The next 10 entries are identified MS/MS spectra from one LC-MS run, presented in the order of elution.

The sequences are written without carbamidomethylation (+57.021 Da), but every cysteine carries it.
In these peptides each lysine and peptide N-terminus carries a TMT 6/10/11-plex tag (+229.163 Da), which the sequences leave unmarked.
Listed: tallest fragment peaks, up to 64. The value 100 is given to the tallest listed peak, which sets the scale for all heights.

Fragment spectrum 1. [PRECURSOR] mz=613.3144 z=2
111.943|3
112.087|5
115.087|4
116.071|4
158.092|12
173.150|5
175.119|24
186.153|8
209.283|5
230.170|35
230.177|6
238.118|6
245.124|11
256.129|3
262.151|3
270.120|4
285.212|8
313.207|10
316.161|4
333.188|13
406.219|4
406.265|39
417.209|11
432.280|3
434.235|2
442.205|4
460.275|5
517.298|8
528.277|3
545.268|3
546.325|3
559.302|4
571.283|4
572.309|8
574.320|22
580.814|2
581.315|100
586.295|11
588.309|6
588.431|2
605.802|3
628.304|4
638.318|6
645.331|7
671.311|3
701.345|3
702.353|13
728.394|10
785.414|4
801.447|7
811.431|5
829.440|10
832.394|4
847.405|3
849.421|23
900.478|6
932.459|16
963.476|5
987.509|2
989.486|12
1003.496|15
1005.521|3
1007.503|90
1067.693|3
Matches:
1) M[+15.9949]FGGPGTASR (confidence 0.99)
Molecular formula: C49[13C]4H85N14[15N]O16S
Species: Homo sapiens
Residues the ladder does not order: P5-G6
Identified fragments:
175.119  y1
262.151  y2
333.188  y3
434.235  y4
588.309  y6
645.331  y7
702.353  y8
849.421  y9
638.318  b4
158.092  y1-NH3
245.124  y2-NH3
316.161  y3-NH3
417.209  y4-NH3
571.283  y6-NH3
628.304  y7-NH3
832.394  y9-NH3
460.275  b2-CH4SO
517.298  b3-CH4SO
574.320  b4-CH4SO
728.394  b6-CH4SO
829.440  b7-CH4SO
900.478  b8-CH4SO
987.509  b9-CH4SO
581.315  precursor-CH4SO 2+
238.118  internal PGT-H2O
256.129  internal PGT
112.087  imm. R-NH3
230.170  intact tag

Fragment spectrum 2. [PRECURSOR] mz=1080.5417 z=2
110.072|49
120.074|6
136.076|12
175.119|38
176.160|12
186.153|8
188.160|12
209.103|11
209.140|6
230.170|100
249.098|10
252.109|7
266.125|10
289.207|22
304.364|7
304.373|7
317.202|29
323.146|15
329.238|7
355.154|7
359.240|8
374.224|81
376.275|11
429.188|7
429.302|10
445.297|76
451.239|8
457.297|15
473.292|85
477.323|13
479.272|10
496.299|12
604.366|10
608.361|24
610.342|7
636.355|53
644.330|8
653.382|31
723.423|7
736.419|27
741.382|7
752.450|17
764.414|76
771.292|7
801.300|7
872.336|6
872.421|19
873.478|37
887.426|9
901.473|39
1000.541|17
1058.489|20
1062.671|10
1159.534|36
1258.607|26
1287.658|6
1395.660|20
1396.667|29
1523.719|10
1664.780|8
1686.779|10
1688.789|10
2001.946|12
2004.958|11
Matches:
1) SGVYQHVTGEMMGGHAIR isolated at M+1 (confidence 0.99)
Molecular formula: C89[13C]4H148N27[15N]O27S2
Species: Homo sapiens
Residues the ladder does not order: G9-E10, A16-I17
Identified fragments:
175.119  y1
359.240  y3
496.299  y4
610.342  y6
741.382  y7
872.421  y8
1058.489  y10
1159.534  y11
1258.607  y12
1395.660  y13
1523.719  y14
1686.779  y15
317.202  b1
374.224  b2
473.292  b3
636.355  b4
764.414  b5
901.473  b6
1000.541  b7
1287.658  b10
644.330  b10 2+
479.272  y4-NH3
289.207  a1
445.297  a3
608.361  a4
736.419  a5
873.478  a6
209.103  internal HA
252.109  internal GGH
266.125  internal QH
323.146  internal GGHA
429.188  internal YQH
110.072  imm. H
136.076  imm. Y
230.170  intact tag
1396.667  y13 13C

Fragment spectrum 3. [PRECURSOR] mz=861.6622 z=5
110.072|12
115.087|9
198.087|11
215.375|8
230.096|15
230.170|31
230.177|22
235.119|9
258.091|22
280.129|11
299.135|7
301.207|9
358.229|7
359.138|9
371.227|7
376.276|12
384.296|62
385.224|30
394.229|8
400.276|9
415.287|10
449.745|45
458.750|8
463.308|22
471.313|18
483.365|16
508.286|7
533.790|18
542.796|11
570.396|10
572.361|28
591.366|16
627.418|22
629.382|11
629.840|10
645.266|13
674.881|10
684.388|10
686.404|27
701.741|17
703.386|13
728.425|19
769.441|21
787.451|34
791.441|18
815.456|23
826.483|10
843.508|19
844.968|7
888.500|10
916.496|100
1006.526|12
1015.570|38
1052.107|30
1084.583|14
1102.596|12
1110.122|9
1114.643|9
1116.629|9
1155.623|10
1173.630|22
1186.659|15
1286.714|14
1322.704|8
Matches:
1) GALTGGTEVSALPCTTNAPGN[+0.9840]GKPVGSPHVVTSHQSK isolated at M+2 (confidence 0.85)
Molecular formula: C176[13C]12H308N49[15N]3O60S
Species: Homo sapiens
Residues the ladder does not order: G1-A2, P13-A18, P19-N21, G22-K23, P24-S27, P28-H29, V31-T32
Identified fragments:
376.276  y1
463.308  y2
591.366  y3
728.425  y4
815.456  y5
508.286  y7 2+
1114.643  y8
674.881  y10 2+
844.968  y14 2+
1052.107  y16 2+
701.741  y16 3+
1186.659  y19 2+
791.441  y19 3+
358.229  b2
471.313  b3
572.361  b4
629.382  b5
686.404  b6
787.451  b7
916.496  b8
1015.570  b9
1102.596  b10
1173.630  b11
1286.714  b12
769.441  b7-H2O
1084.583  b10-H2O
1155.623  b11-H2O
888.500  a8
230.096  internal PC-CO
235.119  internal PH
258.091  internal PC
359.138  internal PCT
371.227  internal VSAL
415.287  internal GK
645.266  internal PCTTNA
684.388  internal PGN[+0.9840]GK
110.072  imm. H
230.170  intact tag

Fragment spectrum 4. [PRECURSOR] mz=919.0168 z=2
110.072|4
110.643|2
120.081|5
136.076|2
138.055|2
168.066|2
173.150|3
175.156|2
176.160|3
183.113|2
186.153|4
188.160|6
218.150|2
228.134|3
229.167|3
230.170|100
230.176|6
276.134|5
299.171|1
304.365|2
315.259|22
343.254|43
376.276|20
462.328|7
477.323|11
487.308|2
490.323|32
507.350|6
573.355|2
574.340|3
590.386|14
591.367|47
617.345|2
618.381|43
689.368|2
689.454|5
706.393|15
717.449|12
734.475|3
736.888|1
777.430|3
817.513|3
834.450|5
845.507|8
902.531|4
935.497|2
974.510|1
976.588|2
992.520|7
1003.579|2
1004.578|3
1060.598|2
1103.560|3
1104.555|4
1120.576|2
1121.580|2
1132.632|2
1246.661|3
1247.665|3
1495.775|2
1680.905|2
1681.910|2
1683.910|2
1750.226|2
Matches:
1) LFQVQGTGAN[+0.9840]NTK (confidence 0.99)
Molecular formula: C75[13C]8H135N19[15N]2O25
Species: Homo sapiens
Residues the ladder does not order: none
Identified fragments:
376.276  y1
477.323  y2
591.367  y3
706.393  y4
777.430  y5
834.450  y6
935.497  y7
992.520  y8
1120.576  y9
343.254  b1
490.323  b2
618.381  b3
717.449  b4
845.507  b5
902.531  b6
1003.579  b7
1060.598  b8
1246.661  b10
573.355  y3-H2O
574.340  y3-NH3
689.368  y4-NH3
974.510  y8-H2O
1103.560  y9-NH3
315.259  a1
462.328  a2
590.386  a3
689.454  a4
817.513  a5
228.134  internal QV
276.134  internal FQ
120.081  imm. F
230.170  intact tag
1104.555  y9-NH3 13C
1121.580  y9 13C
1247.665  b10 13C

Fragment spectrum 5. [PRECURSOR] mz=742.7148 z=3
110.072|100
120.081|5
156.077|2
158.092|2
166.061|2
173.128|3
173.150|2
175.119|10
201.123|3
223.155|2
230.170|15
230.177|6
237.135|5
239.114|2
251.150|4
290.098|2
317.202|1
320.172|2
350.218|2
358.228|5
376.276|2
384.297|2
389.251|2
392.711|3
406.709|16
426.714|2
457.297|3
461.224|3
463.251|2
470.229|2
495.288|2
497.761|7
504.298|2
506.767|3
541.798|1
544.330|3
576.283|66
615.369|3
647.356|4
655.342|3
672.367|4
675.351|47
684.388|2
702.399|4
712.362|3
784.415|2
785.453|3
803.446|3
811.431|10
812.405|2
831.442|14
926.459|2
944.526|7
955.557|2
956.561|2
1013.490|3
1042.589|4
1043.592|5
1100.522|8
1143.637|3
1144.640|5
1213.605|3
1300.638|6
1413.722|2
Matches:
1) SSGDVHLSISSDVSTFTTR isolated at M+1 (confidence 0.99)
Molecular formula: C91[13C]4H154N25[15N]O35
Species: Homo sapiens
Residues the ladder does not order: S2-D4, S14-T18
Identified fragments:
175.119  y1
712.362  y6
811.431  y7
926.459  y8
1013.490  y9
1100.522  y10
1213.605  y11
1300.638  y12
1413.722  y13
317.202  b1
576.283  b4
675.351  b5
812.405  b6
406.709  b6 2+
463.251  b7 2+
506.767  b8 2+
158.092  y1-NH3
497.761  b8-H2O 2+
647.356  a5
784.415  a6
173.128  internal LS-CO
201.123  internal LS
223.155  internal HL-CO
237.135  internal VH
251.150  internal HL
290.098  internal SSD
350.218  internal VHL
110.072  imm. H
120.081  imm. F
230.170  intact tag

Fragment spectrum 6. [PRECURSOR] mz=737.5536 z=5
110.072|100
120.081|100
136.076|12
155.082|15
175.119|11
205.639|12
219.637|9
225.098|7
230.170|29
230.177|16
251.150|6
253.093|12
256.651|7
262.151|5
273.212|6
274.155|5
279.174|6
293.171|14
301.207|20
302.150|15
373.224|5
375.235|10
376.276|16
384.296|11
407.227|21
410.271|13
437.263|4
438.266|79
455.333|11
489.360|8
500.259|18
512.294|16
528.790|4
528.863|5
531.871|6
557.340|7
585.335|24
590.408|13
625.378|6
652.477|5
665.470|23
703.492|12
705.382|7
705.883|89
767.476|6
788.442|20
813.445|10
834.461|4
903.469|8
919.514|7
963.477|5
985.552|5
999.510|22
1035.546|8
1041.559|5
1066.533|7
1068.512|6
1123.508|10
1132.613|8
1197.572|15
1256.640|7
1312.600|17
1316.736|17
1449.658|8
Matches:
1) AHFLDADPGFVHSDGTISHHDMYDYLHLSR isolated at M+1 (confidence 0.99)
Molecular formula: C162[13C]4H237N44[15N]O49S
Species: Homo sapiens
Residues the ladder does not order: L4-D5, A6-D7, P8-H19
Identified fragments:
175.119  y1
262.151  y2
375.235  y3
512.294  y4
256.651  y4 2+
625.378  y5
788.442  y6
903.469  y7
1066.533  y8
1197.572  y9
1312.600  y10
1449.658  y11
301.207  b1
438.266  b2
219.637  b2 2+
585.335  b3
293.171  b3 2+
813.445  b5
407.227  b5 2+
999.510  b7
500.259  b7 2+
273.212  a1
410.271  a2
557.340  a3
155.082  internal PG
225.098  internal HS
251.150  internal LH
253.093  internal HD
302.150  internal PGF
110.072  imm. H
120.081  imm. F
136.076  imm. Y
230.170  intact tag

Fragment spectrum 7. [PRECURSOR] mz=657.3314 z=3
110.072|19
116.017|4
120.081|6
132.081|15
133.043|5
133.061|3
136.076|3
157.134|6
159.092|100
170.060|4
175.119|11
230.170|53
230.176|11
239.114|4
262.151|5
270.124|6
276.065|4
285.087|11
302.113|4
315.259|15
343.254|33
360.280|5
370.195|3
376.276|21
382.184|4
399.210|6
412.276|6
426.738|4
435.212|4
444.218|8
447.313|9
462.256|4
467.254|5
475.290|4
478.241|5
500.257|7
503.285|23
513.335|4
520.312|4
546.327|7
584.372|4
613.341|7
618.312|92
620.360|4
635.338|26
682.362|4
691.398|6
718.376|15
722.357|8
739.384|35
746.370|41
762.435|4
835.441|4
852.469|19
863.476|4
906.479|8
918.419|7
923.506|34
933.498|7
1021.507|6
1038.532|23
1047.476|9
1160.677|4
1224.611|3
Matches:
1) ICDQWDALGS[-18.0106]LTHSR (confidence 0.90)
Molecular formula: C82[13C]4H133N24[15N]O26S
Species: Homo sapiens
Residues the ladder does not order: none
Identified fragments:
175.119  y1
262.151  y2
399.210  y3
500.257  y4
613.341  y5
682.362  y6
739.384  y7
370.195  y7 2+
852.469  y8
426.738  y8 2+
923.506  y9
462.256  y9 2+
1038.532  y10
1224.611  y11
343.254  b1
503.285  b2
618.312  b3
746.370  b4
1047.476  b6
382.184  y3-NH3
722.357  y7-NH3
835.441  y8-NH3
906.479  y9-NH3
1021.507  y10-NH3
315.259  a1
475.290  a2
718.376  a4
239.114  internal TH
276.065  internal CD
302.113  internal WD
110.072  imm. H
133.043  imm. C(cam)
159.092  imm. W
230.170  intact tag

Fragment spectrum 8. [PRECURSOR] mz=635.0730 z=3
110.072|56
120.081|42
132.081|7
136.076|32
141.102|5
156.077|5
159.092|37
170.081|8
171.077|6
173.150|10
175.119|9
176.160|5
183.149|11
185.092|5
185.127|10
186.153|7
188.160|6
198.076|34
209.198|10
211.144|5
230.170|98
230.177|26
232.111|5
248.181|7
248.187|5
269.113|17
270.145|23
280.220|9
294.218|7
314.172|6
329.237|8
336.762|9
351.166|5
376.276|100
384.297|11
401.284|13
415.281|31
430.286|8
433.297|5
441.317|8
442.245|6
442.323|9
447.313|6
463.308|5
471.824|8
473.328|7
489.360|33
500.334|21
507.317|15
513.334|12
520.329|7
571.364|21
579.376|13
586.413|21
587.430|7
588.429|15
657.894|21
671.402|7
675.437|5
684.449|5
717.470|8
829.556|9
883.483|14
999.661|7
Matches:
1) KIELGWEVIK isolated at M+1 (confidence 0.99)
Molecular formula: C82[13C]12H155N16[15N]3O21
Species: Homo sapiens
Residues the ladder does not order: I2-E3
Identified fragments:
376.276  y1
489.360  y2
588.429  y3
717.470  y4
587.430  b1
294.218  b1 2+
829.556  b3
415.281  b3 2+
471.824  b4 2+
999.661  b5
500.334  b5 2+
657.894  b7 2+
463.308  b4-NH3 2+
159.092  imm. W
230.170  intact tag

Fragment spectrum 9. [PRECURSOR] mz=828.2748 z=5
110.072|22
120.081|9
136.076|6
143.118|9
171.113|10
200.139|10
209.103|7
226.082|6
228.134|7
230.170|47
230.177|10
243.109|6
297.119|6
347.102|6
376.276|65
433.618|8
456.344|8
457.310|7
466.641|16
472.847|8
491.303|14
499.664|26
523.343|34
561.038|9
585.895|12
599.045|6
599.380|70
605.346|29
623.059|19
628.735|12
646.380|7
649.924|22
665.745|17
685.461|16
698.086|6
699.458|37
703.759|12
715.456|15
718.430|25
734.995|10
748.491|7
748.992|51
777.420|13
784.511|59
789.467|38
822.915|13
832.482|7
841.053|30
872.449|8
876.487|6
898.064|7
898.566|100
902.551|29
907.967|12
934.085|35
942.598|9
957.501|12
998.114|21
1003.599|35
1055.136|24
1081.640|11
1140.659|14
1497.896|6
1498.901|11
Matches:
1) KKPEQVVALDAQNIVAVSCGEAHTLALNDK isolated at M+2 (confidence 0.99)
Molecular formula: C170[13C]16H312N44[15N]4O54S
Species: Homo sapiens
Residues the ladder does not order: K1-K2, P3-E4, S18-A22
Identified fragments:
376.276  y1
491.303  y2
605.346  y3
718.430  y4
789.467  y5
902.551  y6
1003.599  y7
1140.659  y8
822.915  y13 2+
872.449  y14 2+
907.967  y15 2+
957.501  y16 2+
472.847  b2 2+
585.895  b4 2+
649.924  b5 2+
433.618  b5 3+
699.458  b6 2+
466.641  b6 3+
748.992  b7 2+
499.664  b7 3+
784.511  b8 2+
523.343  b8 3+
841.053  b9 2+
561.038  b9 3+
898.566  b10 2+
599.380  b10 3+
934.085  b11 2+
623.059  b11 3+
998.114  b12 2+
665.745  b12 3+
1055.136  b13 2+
703.759  b13 3+
143.118  internal VA-CO
171.113  internal VA
200.139  internal QV-CO
209.103  internal AH
228.134  internal QV
243.109  internal QN
347.102  internal CGE
110.072  imm. H
230.170  intact tag

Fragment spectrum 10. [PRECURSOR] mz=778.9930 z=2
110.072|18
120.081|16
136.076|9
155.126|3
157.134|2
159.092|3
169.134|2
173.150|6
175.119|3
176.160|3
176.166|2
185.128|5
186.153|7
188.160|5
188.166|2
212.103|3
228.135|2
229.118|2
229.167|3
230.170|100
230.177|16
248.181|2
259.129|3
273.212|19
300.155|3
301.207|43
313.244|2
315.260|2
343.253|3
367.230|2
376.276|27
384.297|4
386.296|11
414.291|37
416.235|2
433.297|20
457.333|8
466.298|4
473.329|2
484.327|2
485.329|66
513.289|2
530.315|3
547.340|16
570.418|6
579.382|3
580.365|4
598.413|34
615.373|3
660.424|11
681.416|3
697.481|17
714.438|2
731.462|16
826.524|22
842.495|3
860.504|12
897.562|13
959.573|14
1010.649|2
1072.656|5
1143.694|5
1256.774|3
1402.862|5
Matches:
1) ALAIVEALNGK (confidence 0.99)
Molecular formula: C65[13C]8H127N15[15N]2O19
Species: Homo sapiens
Residues the ladder does not order: none
Identified fragments:
376.276  y1
433.297  y2
547.340  y3
660.424  y4
731.462  y5
860.504  y6
959.573  y7
1072.656  y8
1143.694  y9
1256.774  y10
301.207  b1
414.291  b2
485.329  b3
598.413  b4
697.481  b5
826.524  b6
897.562  b7
1010.649  b8
530.315  y3-NH3
714.438  y5-NH3
842.495  y6-H2O
273.212  a1
386.296  a2
457.333  a3
570.418  a4
157.134  internal LA-CO
185.128  internal LA
228.135  internal LN
229.118  internal VE
300.155  internal VEA
230.170  intact tag

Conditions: The sample was prepared from Homo sapiens. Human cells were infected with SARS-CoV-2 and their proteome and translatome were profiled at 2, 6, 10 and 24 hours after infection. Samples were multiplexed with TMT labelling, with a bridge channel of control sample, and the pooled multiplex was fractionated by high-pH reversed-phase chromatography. The sample: run type: fraction series; material: cells; fraction: 7. The peptides come from proteins digested with trypsin. Acquired on Q Exactive HF with HCD.